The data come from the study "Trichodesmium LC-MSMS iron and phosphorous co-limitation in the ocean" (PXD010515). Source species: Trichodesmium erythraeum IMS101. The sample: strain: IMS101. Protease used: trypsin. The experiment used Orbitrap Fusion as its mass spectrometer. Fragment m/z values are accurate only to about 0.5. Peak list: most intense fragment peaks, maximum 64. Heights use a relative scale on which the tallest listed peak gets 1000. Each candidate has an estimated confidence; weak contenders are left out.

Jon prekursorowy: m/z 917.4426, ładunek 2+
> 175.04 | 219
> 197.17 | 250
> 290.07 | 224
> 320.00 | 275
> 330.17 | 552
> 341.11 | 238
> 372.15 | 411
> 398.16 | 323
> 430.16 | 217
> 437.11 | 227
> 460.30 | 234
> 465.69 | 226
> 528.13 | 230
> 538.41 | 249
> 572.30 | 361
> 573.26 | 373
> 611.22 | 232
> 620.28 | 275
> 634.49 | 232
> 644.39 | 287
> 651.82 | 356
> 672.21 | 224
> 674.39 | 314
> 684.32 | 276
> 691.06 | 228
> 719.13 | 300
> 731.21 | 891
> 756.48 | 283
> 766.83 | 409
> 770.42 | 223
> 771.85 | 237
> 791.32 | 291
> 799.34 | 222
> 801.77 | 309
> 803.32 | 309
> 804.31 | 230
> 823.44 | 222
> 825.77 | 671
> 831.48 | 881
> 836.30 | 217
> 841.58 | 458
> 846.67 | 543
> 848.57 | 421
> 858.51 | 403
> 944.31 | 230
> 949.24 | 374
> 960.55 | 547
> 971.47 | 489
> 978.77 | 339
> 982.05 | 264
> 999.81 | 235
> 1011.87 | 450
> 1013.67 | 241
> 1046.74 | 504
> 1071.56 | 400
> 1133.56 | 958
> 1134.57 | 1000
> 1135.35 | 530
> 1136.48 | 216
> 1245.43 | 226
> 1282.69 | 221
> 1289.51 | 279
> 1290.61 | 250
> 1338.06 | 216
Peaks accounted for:
460.30 y4
1133.56 y10
330.17 b3 +EAE
572.30 b5 +LE
770.42 a7
Proposed sequence: EAELEEPPTNYTELAK
Estimated probability: 90%
Mods: none | Elemental formula: C80H124N18O31 | Theoretical neutral mass: 1832.8680 Da | Share of listed intensity explained: 10% | Backbone bonds with an ion: 4 of 15 | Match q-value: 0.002 | Source protein: Extracellular solute-binding protein, family 1 (Tery_1604, Q115E1) | Observed mass: 1832.871 Da